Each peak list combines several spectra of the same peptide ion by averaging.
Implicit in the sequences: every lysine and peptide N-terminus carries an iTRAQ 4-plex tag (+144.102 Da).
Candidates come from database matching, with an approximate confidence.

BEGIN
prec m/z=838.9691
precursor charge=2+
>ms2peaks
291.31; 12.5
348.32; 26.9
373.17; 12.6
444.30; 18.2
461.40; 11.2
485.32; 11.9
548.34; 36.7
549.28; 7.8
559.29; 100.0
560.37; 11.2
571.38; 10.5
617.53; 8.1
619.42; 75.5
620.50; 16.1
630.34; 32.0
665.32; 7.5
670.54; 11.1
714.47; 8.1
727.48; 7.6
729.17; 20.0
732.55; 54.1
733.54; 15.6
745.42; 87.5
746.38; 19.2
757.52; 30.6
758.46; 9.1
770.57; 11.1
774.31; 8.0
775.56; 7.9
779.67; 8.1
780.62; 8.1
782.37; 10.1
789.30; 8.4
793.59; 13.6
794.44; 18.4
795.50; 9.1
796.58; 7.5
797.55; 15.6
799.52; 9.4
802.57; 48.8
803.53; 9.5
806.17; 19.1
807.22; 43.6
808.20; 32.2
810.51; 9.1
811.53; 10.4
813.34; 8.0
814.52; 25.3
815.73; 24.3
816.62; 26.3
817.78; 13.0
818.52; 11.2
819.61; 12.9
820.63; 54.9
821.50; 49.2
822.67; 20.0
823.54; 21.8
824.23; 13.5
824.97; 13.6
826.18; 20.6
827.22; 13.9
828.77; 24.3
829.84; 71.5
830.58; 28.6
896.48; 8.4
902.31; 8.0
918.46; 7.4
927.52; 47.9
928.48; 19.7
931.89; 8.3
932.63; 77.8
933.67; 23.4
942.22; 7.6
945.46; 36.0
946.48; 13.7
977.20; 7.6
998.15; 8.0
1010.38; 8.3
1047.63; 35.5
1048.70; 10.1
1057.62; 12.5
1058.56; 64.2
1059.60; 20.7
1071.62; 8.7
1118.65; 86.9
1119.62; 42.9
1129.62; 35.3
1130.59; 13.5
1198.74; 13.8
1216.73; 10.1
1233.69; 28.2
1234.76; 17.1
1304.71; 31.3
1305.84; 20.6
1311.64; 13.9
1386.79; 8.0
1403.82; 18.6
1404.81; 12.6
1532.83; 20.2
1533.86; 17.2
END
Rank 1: EVADADSLIASLGK, probability 0.99
Theoretical neutral mass: 1675.9236 Da
Source protein: Monodehydroascorbate reductase, chloroplastic/mitochondrial (MDAR5, P92947)
Residues: 202-215
Organism: Arabidopsis thaliana
Fragment annotation:
m/z 559.29: b4
m/z 745.42: b6
m/z 1118.65: y10
m/z 932.63: y8
m/z 619.42: y5
m/z 829.84: precursor-H2O++
m/z 1058.56: b9
m/z 732.55: y6
m/z 1119.62: y10 iso1
m/z 548.34: y4
m/z 945.46: b8
m/z 1047.63: y9
m/z 1129.62: b10
m/z 630.34: b5
m/z 1304.71: y12
m/z 1233.69: y11
m/z 348.32: y2
m/z 933.67: y8 iso1
m/z 1059.60: b9 iso1
m/z 1305.84: y12 iso1
m/z 746.38: b6 iso1
m/z 1403.82: y13
m/z 444.30: b3
m/z 1234.76: y11 iso1
m/z 620.50: y5 iso1
m/z 733.54: y6 iso1
m/z 1311.64: b12-H2O
m/z 946.48: b8 iso1
m/z 1130.59: b10 iso1
m/z 373.17: b2
m/z 1404.81: y13 iso1
m/z 291.31: y1
m/z 560.37: b4 iso1
m/z 461.40: y3
m/z 1048.70: y9 iso1
m/z 1216.73: b11
m/z 714.47: y6-H2O
m/z 617.53: y11++
m/z 1386.79: b13 or y13-NH3
m/z 549.28: y4 iso1
m/z 727.48: b6-H2O

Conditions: Biological source: Arabidopsis thaliana. How were the ions fragmented? By CID. Low-resolution MS/MS; allow 0.5 m/z on fragment masses.